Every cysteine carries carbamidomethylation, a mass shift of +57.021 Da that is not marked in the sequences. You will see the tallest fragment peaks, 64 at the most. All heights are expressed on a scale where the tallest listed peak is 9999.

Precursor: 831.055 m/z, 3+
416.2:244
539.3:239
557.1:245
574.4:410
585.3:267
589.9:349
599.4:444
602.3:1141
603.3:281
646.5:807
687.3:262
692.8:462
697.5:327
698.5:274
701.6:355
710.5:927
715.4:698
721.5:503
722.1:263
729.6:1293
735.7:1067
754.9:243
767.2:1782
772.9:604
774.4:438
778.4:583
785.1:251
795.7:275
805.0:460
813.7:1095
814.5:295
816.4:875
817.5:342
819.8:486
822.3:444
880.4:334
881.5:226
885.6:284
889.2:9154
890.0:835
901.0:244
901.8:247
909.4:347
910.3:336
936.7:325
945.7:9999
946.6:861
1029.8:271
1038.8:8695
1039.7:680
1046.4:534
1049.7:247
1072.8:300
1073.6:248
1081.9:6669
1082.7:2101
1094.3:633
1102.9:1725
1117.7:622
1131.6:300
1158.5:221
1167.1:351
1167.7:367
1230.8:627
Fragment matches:
* 599.4 = y5
* 589.9 = y10(2+)
* 646.5 = y11(2+) +L
* 710.5 = y12(2+) +Q
* 767.2 = y13(2+) +L
* 889.2 = y15(2+) +DE
* 945.7 = y16(2+) +I
* 1038.8 = y17(2+) +W
* 1102.9 = y18(2+) +Q
* 735.7 = y18(3+)
* 1167.1 = y19(2+) +E
* 416.2 = b4
* 602.3 = b5 +W
* 715.4 = b6 +I
* 729.6 = y18-H2O(3+)
* 585.3 = b5-NH3
* 603.3 = b5 isotope
Best candidate: SAEQWIDELQLESHPEGGFYR
Match probability: 0.99
Other candidates: none found
Chemical formula: C111H159N29O37
Theoretical neutral mass: 2490.1452 Da
Intensity explained: 59%
Cleavages seen: 10 of 20
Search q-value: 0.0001
Protein: DUF985 domain-containing protein (NWMN_0639, A0A0H3KBE4)
Organism: Staphylococcus aureus

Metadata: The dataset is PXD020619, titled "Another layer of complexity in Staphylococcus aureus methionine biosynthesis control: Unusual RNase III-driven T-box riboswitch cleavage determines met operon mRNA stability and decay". The sample originates from Staphylococcus aureus subsp. aureus str. Newman. The protease used was trypsin. Tandem mass spectra were obtained by CID. Expect fragment mass errors of up to 0.5 m/z.